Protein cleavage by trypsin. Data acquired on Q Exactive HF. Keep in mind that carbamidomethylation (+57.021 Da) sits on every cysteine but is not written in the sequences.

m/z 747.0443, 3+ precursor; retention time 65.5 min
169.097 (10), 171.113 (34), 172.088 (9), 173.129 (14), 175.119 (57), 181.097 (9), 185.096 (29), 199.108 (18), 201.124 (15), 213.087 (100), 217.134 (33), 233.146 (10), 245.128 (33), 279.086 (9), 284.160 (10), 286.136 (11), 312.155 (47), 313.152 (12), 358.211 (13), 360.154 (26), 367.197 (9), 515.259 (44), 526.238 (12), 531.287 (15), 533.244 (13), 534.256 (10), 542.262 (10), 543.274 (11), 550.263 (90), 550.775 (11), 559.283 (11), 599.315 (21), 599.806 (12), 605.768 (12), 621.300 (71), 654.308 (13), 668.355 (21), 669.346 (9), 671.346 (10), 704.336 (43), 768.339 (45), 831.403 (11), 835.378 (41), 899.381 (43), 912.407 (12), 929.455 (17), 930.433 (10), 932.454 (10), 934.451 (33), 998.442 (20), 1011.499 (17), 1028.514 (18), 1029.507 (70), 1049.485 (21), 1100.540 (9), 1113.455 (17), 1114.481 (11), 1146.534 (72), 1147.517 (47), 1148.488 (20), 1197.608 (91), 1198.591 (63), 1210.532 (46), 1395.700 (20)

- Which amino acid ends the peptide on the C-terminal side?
  It is arginine (R).

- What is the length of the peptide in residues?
  A total of 20 residues.

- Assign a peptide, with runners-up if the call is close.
  * AVDPFLSNPTPAPTYHLNER (almost certain, 99%)

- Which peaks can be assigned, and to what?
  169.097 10 unknown
171.113 34 b2
172.088 9 unknown
173.129 14 unknown
175.119 57 y1
181.097 9 unknown
185.096 29 unknown
199.108 18 unknown
201.124 15 unknown
213.087 100 unknown
217.134 33 unknown
233.146 10 unknown
245.128 33 unknown
279.086 9 unknown
284.160 10 unknown
286.136 11 b3
312.155 47 int(VDP)
313.152 12 int(NPT)
358.211 13 int(PFL)
360.154 26 int(DPF)
367.197 9 int(PTPA)
515.259 44 y8²⁺
526.238 12 unknown
531.287 15 y4
533.244 13 unknown
534.256 10 unknown
542.262 10 y9-NH3²⁺
543.274 11 unknown
550.263 90 unknown
550.775 11 y9²⁺
559.283 11 int(PFLSN)
599.315 21 y10²⁺
599.806 12 unknown
605.768 12 unknown
621.300 71 unknown
654.308 13 unknown
668.355 21 y5
669.346 9 unknown
671.346 10 unknown
704.336 43 unknown
768.339 45 unknown
831.403 11 y6
835.378 41 unknown
899.381 43 unknown
912.407 12 unknown
929.455 17 unknown
930.433 10 unknown
932.454 10 y7
934.451 33 unknown
998.442 20 unknown
1011.499 17 y8-H2O
1028.514 18 unknown
1029.507 70 y8
1049.485 21 unknown
1100.540 9 y9
1113.455 17 unknown
1114.481 11 unknown
1146.534 72 unknown
1147.517 47 unknown
1148.488 20 unknown
1197.608 91 y10
1198.591 63 unknown
1210.532 46 unknown
1395.700 20 y12
Apparently also in the isolation window: LSLDNQSGNVPDVMM(+15.99)APYDR [z=3] - 201.124 [b2]; 543.274 [b5]; 550.263 [y4]; 621.300 [y5]; 768.339 [y6]; 998.442 [y8]